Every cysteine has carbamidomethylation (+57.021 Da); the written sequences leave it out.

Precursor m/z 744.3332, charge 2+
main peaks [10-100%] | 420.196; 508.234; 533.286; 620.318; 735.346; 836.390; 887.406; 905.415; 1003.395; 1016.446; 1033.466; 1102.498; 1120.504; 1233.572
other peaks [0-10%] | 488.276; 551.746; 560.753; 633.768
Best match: RYSGSDSDSISEGK (0.60)
Peaks accounted for: 533.286 y5 | 620.318 y6 | 735.346 y7 | 633.768 b12-H2O++

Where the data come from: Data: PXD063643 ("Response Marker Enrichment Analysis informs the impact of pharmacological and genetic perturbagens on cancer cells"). The specimen is from Homo sapiens. Recorded for this sample: strain: MV4-11; material: acute myeloid leukaemia cell line cells; health: acute myeloid leukaemia; extract: phosphopeptide enrichment (TiO2). Enzyme: trypsin. These spectra were measured on Q Exactive.